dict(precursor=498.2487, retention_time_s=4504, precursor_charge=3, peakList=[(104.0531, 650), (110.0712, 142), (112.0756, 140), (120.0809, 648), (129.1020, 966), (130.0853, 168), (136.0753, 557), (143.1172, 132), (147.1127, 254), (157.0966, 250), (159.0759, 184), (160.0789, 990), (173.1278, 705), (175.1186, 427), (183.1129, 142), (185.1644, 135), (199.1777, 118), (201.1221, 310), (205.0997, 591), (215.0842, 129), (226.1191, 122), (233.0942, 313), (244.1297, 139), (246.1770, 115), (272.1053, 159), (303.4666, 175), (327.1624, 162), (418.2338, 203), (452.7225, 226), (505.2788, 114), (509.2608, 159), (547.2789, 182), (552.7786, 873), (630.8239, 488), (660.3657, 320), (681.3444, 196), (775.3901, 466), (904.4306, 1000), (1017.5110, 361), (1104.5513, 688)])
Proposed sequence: MTGVSIEDLEKDR, probability 99%
Modifications: none
Calculated mass: 1491.7239 Da
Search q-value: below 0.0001
Neutral mass: 1491.724 Da
Order taken from the database: G3-V4, K11-D12
Interpreted peaks:
104.0531,imm M
129.1020,int(GV-CO)
157.0966,int(GV)
159.0759,int(TG)
173.1278,int(SI-CO)
175.1186,y1
183.1129,int(SI-H2O)
201.1221,int(SI)
205.0997,a2
215.0842,b2-H2O
233.0942,b2
244.1297,int(KD)
272.1053,b3-H2O
418.2338,y3
452.7225,y7 2+
509.2608,y8 2+
547.2789,y4
552.7786,y9 2+
630.8239,y11 2+
660.3657,y5
681.3444,y12 2+
775.3901,y6
904.4306,y7
1017.5110,y8
1104.5513,y9

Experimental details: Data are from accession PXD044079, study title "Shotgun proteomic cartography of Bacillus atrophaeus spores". The sample derives from Bacillus atrophaeus ATCC 9372. The digestion used trypsin. The peptides were measured on Q Exactive HF.